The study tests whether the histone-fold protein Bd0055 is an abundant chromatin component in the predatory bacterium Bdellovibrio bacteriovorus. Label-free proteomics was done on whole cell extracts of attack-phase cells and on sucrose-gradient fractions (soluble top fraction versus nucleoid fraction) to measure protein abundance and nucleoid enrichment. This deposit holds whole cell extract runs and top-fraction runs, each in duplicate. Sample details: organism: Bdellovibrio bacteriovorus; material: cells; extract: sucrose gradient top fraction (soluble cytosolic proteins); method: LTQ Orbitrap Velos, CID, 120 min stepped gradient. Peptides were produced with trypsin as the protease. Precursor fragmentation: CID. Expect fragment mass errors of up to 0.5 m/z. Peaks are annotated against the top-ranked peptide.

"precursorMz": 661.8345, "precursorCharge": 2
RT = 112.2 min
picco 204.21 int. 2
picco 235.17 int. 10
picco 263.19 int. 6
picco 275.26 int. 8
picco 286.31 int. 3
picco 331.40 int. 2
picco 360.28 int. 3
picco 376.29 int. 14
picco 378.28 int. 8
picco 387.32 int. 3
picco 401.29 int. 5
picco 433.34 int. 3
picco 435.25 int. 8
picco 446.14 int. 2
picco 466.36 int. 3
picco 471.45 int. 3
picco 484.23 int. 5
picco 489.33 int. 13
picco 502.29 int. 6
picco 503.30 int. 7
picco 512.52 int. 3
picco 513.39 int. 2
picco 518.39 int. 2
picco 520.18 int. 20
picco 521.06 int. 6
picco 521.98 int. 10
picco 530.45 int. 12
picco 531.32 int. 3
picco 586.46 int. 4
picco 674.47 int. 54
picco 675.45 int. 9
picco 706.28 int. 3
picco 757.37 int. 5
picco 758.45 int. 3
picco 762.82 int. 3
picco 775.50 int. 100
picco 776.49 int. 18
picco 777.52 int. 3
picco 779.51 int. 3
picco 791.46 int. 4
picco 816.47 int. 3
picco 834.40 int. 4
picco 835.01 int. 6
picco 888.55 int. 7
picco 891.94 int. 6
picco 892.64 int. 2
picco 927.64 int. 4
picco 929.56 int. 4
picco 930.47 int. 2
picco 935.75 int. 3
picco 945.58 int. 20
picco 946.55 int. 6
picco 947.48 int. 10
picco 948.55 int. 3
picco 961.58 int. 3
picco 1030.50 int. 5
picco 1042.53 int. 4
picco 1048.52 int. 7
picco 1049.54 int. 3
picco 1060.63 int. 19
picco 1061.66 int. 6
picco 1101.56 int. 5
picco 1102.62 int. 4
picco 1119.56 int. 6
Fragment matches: 775.50 -> y8, 674.47 -> y7, 945.58 -> y10, 520.18 -> a5, 1060.63 -> y11, 776.49 -> y8 isotope, 376.29 -> y4, 489.33 -> y5, 947.48 -> b9, 235.17 -> a2, 521.98 -> y11-18(2+), 675.45 -> y7 isotope, 275.26 -> y3, 378.28 -> b3, 435.25 -> b4, 1048.52 -> b10, 888.55 -> y9, 263.19 -> b2, 1119.56 -> b11, 946.55 -> y10 isotope, 1061.66 -> y11 isotope, 1030.50 -> b10-18, 1101.56 -> b11-18, 834.40 -> b8, 927.64 -> y10-18, 1042.53 -> y11-18, 929.56 -> b9-18, 1049.54 -> b10 isotope, 948.55 -> b9 isotope, 706.28 -> b7, 816.47 -> b8-18, 360.28 -> b3-18, 204.21 -> y2
Candidate peptides:
* DFDGLTGQLTAGK (99%)
Mods: none; Chemical formula: C57H91N15O21; Theoretical neutral mass: 1321.6514 Da; Precursor error: +2.3 ppm; Matched intensity: 76%; Cleavages seen: 10 of 12; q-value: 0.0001; Protein match: DNA topoisomerase 1 (topA, A0A1Z3NAT3); Species: Bdellovibrio bacteriovorus; Order not fixed by the main ion series: D1-F2, G12-K13